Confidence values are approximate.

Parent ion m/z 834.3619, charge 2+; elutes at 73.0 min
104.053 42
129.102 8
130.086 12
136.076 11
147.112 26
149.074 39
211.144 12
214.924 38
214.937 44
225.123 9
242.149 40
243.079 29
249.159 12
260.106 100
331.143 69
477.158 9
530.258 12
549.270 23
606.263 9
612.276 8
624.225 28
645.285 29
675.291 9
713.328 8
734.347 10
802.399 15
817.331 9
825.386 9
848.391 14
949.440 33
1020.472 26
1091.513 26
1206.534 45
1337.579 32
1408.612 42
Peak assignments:
| m/z | ion |
|---|---|
| 104.05 | immonium M |
| 129.10 | y1-18 |
| 130.09 | y1-17 |
| 147.11 | y1 |
| 243.08 | b2-17 |
| 260.11 | b2 |
| 331.14 | b3 |
| 549.27 | y5 |
| 734.35 | y7 |
| 848.39 | y8 |
| 949.44 | y9 |
| 1020.47 | y10 |
| 1091.51 | y11 |
| 1206.53 | y12 |
| 1337.58 | y13 |
| 1408.61 | y14 |
Peptide call: MQAMDAATNNAGDMVK
Certainty: very high, 99%
Other contenders: none
PTMs: none | Elemental formula: C65H110N20O25S3 | Mass error: -1.2 ppm | Intensity explained: 61% | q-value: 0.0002 | Neutral mass: 1666.709 Da | Order taken from the database: M1-Q2, N10-A11, G12-V15

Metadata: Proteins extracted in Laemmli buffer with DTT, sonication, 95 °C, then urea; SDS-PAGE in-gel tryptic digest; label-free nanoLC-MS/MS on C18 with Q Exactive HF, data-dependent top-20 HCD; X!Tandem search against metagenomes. Experimental condition: organism: microbial mat metagenome (Epsilon- and Gammaproteobacteria); material: filamentous microbial biofilm; setting: shallow-water marine gas vent, about 3 m depth; extract: total protein, Laemmli buffer and urea, in-gel trypsin digest; method: label-free nanoLC-MS/MS, C18, Q Exactive HF, data-dependent acquisition. The sample was digested using trypsin.